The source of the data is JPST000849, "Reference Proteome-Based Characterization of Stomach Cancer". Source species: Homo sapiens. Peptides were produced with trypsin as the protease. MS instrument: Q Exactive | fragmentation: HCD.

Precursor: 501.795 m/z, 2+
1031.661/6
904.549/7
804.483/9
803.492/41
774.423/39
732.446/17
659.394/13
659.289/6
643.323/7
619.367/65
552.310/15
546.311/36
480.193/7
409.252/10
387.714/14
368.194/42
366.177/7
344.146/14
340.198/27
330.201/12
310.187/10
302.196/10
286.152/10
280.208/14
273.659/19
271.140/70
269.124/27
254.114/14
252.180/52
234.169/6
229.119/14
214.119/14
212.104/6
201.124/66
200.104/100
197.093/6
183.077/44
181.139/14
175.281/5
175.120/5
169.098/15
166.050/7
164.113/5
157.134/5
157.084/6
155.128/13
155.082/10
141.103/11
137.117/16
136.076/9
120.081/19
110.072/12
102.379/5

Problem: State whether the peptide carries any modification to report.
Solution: Yes, the peptide has a heavy SILAC label on K10.

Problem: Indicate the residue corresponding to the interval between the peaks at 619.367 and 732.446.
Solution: Measured gap 113.079 versus residue mass 113.084: a match to leucine or isoleucine (L/I).

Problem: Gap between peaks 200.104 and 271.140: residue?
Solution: A gap of 71.036 fits alanine (A), residue mass 71.037.

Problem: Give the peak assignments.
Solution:
155.13 → y1
252.18 → y2
619.37 → y6
310.19 → y6^2
732.45 → y7
803.49 → y8
200.10 → b2
271.14 → b3
137.12 → y1-H2O
234.17 → y2-H2O
183.08 → b2-NH3
254.11 → b3-NH3
212.10 → internal PN
269.12 → internal PNG
368.19 → internal PNGV

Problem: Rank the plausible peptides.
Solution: AQALPNGVPK[Label:13C(6)15N(2)]
Assignment confidence: very strong, 99%